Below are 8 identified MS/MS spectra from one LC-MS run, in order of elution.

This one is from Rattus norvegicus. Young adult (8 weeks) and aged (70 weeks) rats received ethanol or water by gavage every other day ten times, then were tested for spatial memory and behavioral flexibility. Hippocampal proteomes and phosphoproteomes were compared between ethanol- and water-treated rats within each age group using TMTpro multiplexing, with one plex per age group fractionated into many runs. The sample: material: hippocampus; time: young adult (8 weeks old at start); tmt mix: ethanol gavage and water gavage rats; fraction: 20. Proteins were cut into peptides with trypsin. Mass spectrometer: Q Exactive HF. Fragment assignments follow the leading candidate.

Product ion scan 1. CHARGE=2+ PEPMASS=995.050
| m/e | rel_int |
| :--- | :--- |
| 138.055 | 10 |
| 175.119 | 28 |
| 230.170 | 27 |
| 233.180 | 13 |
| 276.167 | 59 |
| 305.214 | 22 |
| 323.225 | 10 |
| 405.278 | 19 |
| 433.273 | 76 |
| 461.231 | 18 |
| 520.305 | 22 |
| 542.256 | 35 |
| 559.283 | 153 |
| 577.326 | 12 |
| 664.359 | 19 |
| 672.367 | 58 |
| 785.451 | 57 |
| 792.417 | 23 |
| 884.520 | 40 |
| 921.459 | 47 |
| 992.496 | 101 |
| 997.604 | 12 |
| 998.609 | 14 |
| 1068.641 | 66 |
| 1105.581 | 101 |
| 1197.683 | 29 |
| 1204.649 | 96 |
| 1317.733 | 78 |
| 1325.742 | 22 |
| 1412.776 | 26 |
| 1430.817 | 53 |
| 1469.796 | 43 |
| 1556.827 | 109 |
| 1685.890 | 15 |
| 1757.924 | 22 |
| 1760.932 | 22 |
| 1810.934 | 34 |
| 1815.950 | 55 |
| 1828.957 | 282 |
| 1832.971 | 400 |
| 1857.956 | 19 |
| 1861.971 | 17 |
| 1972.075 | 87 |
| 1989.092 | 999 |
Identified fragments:
  1989.09 parent
  559.28 y5
  1556.83 y15
  1105.58 b8
  992.50 b7
  1204.65 b9
  1317.73 b10
  433.27 b1
  1068.64 y10
  276.17 y2
  672.37 y6
  785.45 y7
  1430.82 b11
  921.46 b6
  1469.80 y14
  884.52 y8
  542.26 y5-NH3
  1197.68 y11
  175.12 y1
  1412.78 y13
  792.42 b5
  305.21 whole tag
  1325.74 y12
  520.31 b2
  405.28 a1
  664.36 b4
  998.61 y9 13C
  577.33 b3
  997.60 y9
Candidate peptides:
  [+304.2071]-QSGSQEALVLLPGETR, 99%
Monoisotopic mass: 1988.0863 Da
Observed mass: 1988.085 Da
Stretches of unproven order: P12-E14

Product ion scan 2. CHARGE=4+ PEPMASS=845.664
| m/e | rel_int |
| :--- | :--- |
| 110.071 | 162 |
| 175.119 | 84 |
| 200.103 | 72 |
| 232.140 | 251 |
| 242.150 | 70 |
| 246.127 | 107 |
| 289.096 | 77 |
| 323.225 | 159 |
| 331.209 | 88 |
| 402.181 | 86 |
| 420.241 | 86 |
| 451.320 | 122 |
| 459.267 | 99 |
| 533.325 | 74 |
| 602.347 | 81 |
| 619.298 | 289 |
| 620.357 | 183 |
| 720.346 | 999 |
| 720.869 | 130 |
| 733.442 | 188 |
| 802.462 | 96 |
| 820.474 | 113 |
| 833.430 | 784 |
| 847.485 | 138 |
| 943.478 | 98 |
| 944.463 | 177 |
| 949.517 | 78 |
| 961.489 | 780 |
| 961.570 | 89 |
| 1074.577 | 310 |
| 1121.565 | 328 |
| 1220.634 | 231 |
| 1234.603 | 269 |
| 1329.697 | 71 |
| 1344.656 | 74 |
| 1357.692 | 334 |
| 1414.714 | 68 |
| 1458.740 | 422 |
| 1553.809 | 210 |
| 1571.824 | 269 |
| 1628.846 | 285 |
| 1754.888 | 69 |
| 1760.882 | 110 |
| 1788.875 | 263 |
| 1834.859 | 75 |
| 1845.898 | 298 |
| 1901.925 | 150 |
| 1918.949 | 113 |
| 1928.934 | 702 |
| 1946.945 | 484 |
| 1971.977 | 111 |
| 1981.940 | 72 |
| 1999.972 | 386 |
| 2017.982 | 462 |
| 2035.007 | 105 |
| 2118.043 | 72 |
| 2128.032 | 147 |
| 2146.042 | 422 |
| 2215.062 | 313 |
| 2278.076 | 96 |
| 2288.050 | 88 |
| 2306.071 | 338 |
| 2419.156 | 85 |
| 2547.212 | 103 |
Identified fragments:
  720.35 y6
  833.43 y7
  961.49 y8
  1928.93 b16-H2O
  1946.95 b16
  2017.98 b17
  1458.74 b11
  2146.04 b18
  1999.97 b17-H2O
  2306.07 b19
  1357.69 b10
  1121.57 b8
  1074.58 y9
  1845.90 b15
  619.30 y5
  1628.85 b13
  1234.60 y10
  1571.82 b12
  1788.88 b14
  232.14 y2
  1220.63 b9
  1553.81 b12-H2O
  733.44 b4
  620.36 b3
  944.46 y8-NH3
  110.07 H immonium
  2128.03 b18-H2O
  720.87 b11-H2O++
  820.47 b5
  1918.95 a16
  1760.88 a14
  2547.21 b21
  459.27 y4
  943.48 y8-H2O
  2278.08 a19
  802.46 b5-H2O
  331.21 y3
  2288.05 b19-H2O
  402.18 internal QC[+57.0215]L
  420.24 b1
  2419.16 b20
  175.12 y1
  602.35 b3-H2O
  949.52 b6
  289.10 internal QC[+57.0215]
  533.33 b2
  1344.66 y11-H2O
  200.10 internal AQ
  2118.04 a18
  1329.70 a10
  242.15 internal LQ
Candidate peptides:
  [+304.2071]-DLSLSEGDVHTLGC[+57.0215]GTAQC[+57.0215]LQITC[+57.0215]QVGR, 99%
Monoisotopic mass: 3378.6291 Da
Observed mass: 3378.627 Da
Stretches of unproven order: G7-D8

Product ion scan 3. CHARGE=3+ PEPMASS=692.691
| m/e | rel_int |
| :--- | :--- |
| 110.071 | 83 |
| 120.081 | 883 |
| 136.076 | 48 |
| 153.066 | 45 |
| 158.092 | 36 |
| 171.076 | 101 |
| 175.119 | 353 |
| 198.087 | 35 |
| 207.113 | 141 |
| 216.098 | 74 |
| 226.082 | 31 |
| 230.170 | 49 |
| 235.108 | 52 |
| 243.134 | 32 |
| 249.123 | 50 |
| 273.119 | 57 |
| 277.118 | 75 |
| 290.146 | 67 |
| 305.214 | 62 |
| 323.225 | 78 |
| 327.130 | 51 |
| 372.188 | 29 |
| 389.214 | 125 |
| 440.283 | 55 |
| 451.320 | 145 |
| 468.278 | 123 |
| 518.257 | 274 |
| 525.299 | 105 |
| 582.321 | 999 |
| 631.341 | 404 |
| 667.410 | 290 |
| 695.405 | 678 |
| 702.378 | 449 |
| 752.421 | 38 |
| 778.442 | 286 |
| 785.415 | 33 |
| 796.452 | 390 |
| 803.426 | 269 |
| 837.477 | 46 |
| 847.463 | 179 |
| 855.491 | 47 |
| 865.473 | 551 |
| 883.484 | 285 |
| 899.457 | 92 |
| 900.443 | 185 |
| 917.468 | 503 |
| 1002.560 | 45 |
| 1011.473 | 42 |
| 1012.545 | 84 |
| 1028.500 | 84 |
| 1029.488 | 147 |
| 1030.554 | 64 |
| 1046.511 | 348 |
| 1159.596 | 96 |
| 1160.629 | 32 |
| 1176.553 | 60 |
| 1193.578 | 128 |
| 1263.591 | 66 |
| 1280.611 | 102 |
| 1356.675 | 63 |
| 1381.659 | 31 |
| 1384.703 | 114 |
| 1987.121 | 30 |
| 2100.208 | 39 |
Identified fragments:
  582.32 b3
  120.08 F immonium
  695.41 b4
  865.47 b6-H2O
  917.47 y8
  702.38 y6
  631.34 y5
  796.45 b5
  175.12 y1
  1046.51 y9
  667.41 a4
  778.44 b5-H2O
  883.48 b6
  518.26 y4
  803.43 y7
  900.44 y8-NH3
  1029.49 y9-NH3
  207.11 internal SF-CO
  1193.58 y10
  389.21 y3
  468.28 b1
  525.30 b2
  1280.61 y11
  1159.60 b8
  899.46 y8-H2O
  1012.55 b7-H2O
  1028.50 y9-H2O
  277.12 internal FE
  216.10 internal NT
  290.15 y2
  1263.59 y11-NH3
  1030.55 b7
  1356.68 b10-H2O
  305.21 whole tag
  1176.55 y10-NH3
  273.12 y2-NH3
  440.28 a1
  235.11 internal SF
  249.12 internal FE-CO
  136.08 Y immonium
  855.49 a6
  1002.56 a7
  158.09 y1-NH3
  198.09 internal NT-H2O
  785.42 y7-H2O
  243.13 internal IE
  1381.66 y12
  372.19 y3-NH3
Candidate peptides:
  [+304.2071]-YGGITSFENTAIEVDR, 99%
Monoisotopic mass: 2075.0496 Da
Observed mass: 2075.051 Da
Stretches of unproven order: none

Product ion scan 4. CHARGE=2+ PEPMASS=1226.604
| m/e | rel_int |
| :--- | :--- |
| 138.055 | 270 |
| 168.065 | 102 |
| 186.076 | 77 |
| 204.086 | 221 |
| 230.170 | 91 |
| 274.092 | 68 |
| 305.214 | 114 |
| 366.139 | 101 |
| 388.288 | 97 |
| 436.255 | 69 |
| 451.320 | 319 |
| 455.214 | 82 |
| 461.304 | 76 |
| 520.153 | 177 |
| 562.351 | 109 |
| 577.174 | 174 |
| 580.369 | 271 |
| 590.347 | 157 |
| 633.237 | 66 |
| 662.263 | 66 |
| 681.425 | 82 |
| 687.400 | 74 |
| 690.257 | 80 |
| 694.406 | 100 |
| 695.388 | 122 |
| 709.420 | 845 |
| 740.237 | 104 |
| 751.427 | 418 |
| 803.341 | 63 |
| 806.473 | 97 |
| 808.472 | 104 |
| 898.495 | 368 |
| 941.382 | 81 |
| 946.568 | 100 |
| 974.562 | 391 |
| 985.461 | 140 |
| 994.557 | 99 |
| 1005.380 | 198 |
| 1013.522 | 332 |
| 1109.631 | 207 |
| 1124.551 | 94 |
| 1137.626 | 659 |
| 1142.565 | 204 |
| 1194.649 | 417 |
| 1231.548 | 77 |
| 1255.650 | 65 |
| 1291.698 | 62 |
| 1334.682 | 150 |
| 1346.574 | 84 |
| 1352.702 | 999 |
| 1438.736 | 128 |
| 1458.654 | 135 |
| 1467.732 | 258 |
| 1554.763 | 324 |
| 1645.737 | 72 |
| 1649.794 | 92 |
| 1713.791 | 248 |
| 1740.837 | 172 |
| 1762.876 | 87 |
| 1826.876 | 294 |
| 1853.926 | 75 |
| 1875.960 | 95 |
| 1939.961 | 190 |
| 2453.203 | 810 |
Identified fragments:
  451.32 y1
  985.46 b6
  1458.65 b10
  695.39 y3
  305.21 whole tag
  562.35 y2-H2O
  808.47 y4
  994.56 y5
  436.26 b1
Candidate peptides:
  [+304.2071]-MFSEADAC[+57.0215]ELWIDEK[+304.2071], 90%
Monoisotopic mass: 2451.1947 Da
Observed mass: 2451.193 Da
Stretches of unproven order: F2-D6, A7-L10, D13-E14

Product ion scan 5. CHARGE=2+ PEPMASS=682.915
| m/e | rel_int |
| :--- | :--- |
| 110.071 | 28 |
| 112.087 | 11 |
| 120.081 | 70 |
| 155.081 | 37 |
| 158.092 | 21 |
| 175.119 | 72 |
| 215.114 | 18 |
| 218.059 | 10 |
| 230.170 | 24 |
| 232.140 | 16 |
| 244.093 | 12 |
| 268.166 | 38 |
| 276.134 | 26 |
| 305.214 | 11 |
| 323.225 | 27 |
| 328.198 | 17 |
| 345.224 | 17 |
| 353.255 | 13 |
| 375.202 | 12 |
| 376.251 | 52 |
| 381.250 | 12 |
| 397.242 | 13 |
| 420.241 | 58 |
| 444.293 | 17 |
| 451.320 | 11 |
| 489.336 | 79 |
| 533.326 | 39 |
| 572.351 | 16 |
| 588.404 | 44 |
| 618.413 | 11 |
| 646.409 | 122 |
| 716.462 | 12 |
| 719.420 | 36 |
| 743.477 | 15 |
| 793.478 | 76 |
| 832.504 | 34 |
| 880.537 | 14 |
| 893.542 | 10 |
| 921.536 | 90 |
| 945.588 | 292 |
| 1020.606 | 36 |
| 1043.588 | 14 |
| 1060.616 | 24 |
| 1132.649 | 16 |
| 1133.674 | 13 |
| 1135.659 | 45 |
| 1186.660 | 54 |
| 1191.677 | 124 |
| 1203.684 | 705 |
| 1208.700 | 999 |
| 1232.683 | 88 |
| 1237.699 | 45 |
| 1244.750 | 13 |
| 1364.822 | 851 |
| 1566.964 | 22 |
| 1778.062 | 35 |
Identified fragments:
  1364.82 parent
  945.59 y8
  646.41 b3
  921.54 b5
  793.48 b4
  175.12 y1
  120.08 F immonium
  420.24 b1
  533.33 b2
  1020.61 b6
  719.42 y6
  832.50 y7
  158.09 y1-NH3
  215.11 y2-NH3
  444.29 y4
  328.20 y3-NH3
  345.22 y3
  572.35 y5
  232.14 y2
  375.20 internal FQV
  305.21 whole tag
  112.09 R-NH3 immonium
  618.41 a3
  893.54 a5
Candidate peptides:
  [+304.2071]-DLLFQVLGR, 99%
Monoisotopic mass: 1363.8148 Da
Observed mass: 1363.815 Da
Stretches of unproven order: none

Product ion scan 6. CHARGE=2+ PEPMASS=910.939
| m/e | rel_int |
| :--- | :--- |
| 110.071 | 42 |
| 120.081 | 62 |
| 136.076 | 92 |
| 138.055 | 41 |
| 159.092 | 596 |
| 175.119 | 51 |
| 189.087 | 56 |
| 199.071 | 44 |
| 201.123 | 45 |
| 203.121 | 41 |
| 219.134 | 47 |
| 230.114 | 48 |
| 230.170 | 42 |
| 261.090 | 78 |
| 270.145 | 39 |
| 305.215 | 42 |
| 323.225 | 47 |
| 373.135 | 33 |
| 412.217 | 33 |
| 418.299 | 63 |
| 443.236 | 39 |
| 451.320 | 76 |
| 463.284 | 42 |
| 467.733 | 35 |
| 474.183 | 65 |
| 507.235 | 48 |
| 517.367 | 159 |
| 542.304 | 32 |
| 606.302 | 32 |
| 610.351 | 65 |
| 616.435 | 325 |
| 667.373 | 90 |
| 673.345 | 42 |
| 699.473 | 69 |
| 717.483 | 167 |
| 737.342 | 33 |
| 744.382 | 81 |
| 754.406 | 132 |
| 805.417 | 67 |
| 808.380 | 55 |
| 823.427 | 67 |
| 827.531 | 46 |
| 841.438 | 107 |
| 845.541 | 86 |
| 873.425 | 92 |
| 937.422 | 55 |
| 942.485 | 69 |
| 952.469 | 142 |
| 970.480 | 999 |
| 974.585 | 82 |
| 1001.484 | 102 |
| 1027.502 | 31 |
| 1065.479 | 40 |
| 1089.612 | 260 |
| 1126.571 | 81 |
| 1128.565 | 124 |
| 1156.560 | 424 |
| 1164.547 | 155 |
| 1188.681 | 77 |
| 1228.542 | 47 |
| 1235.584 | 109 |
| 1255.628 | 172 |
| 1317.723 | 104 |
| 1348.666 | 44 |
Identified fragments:
  970.48 b7
  159.09 W immonium
  1156.56 b8
  1255.63 b9
  952.47 b7-H2O
  754.41 b5
  1128.57 a8
  841.44 b6
  667.37 b4
  261.09 internal ME
  942.49 a7
  823.43 b6-H2O
  610.35 b3
  120.08 F immonium
  189.09 internal ST
  219.13 y2
  201.12 y2-H2O
  463.28 b2
  305.22 whole tag
Candidate peptides:
  [+304.2071]-GTFGSSEWVMESTV, 99%
Monoisotopic mass: 1819.8623 Da
Observed mass: 1819.863 Da
Stretches of unproven order: G1-T2, M10-S12, T13-V14

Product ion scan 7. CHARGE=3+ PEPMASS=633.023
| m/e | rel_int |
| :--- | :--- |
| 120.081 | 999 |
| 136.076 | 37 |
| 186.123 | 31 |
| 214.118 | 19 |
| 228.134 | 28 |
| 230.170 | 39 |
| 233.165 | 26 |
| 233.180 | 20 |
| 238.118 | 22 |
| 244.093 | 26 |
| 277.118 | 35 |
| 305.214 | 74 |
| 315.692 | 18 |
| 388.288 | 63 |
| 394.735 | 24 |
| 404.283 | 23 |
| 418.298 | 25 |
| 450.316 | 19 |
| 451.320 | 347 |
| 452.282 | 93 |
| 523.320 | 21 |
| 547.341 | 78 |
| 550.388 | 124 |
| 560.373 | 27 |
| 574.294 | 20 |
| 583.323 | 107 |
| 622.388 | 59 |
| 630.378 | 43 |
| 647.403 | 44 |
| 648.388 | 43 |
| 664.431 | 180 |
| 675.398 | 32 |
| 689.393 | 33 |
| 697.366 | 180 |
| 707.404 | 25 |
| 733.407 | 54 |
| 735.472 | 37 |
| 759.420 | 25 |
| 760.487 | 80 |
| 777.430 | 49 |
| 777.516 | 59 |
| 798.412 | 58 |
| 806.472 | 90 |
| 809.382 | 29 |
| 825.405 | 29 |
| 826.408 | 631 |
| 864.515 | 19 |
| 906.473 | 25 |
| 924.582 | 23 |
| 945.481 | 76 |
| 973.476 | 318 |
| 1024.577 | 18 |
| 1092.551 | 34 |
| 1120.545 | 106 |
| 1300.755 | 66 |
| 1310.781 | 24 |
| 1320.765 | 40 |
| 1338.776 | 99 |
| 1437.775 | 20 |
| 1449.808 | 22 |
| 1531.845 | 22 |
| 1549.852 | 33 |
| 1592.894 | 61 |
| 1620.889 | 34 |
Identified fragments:
  120.08 F immonium
  826.41 b4
  451.32 y1
  973.48 b5
  664.43 y3
  697.37 b3
  550.39 y2
  583.32 b2
  1120.55 b6
  452.28 b1
  760.49 y4-NH3
  945.48 a5
  305.21 whole tag
  777.52 y4
  798.41 a4
  647.40 y3-NH3
  277.12 internal EF
  1092.55 a6
  186.12 internal NV-CO
  809.38 b4-NH3
  228.13 internal LN
  244.09 internal NE
  924.58 y5
  214.12 internal NV
Candidate peptides:
  [+304.2071]-FMNEFFLNVK[+304.2071], 99%
Monoisotopic mass: 1896.0465 Da
Observed mass: 1896.047 Da
Stretches of unproven order: none

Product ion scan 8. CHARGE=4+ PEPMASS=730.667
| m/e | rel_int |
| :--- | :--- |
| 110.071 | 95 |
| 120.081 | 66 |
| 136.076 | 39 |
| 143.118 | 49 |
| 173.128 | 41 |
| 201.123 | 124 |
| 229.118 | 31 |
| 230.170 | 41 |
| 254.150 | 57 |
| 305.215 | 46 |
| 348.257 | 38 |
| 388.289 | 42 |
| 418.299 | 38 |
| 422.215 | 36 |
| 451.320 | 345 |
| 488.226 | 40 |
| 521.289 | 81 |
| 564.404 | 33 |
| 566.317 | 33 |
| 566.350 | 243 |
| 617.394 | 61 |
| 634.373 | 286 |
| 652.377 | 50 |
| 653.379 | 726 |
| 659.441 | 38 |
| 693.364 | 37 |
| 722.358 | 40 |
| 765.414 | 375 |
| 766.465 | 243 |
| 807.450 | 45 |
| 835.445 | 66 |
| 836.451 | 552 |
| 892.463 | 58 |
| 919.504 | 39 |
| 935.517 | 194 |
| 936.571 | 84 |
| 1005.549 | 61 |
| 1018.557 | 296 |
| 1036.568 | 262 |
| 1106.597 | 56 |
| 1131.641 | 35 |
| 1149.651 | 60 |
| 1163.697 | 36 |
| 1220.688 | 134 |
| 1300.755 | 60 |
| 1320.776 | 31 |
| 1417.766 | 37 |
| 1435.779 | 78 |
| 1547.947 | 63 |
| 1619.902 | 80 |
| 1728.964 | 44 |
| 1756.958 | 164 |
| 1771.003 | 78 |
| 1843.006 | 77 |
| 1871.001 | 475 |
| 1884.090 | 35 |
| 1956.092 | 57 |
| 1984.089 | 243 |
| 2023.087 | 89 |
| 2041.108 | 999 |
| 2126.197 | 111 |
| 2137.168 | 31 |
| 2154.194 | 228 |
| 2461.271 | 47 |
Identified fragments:
  2041.11 b17
  653.38 y3
  836.45 b5
  1871.00 b15
  765.41 b4
  451.32 y1
  1018.56 b7-H2O
  634.37 b3
  1036.57 b7
  766.47 y4
  566.35 y2
  1984.09 b16
  2154.19 b18
  935.52 b6
  1756.96 b14
  1220.69 b9
  201.12 internal VT
  2126.20 a18
  110.07 H immonium
  2023.09 b17-H2O
  936.57 y6
  521.29 b2
  1619.90 b13
  1435.78 b11
  1771.00 y14
  1843.01 a15
  1149.65 b8
  1300.76 y9
  1956.09 a16
  305.22 whole tag
  1728.96 a14
  173.13 internal VT-CO
  1417.77 b11-H2O
  422.22 internal HNIG
  1163.70 y8
  1131.64 b8-H2O
  1884.09 y15
  229.12 internal DL
  2137.17 b18-NH3
Candidate peptides:
  [+304.2071]-TDLMAVTLAQSLAHNIGIISDK[+304.2071], 99%
Monoisotopic mass: 2918.6396 Da
Observed mass: 2918.639 Da
Stretches of unproven order: T1-D2, Q10-S11, L12-A13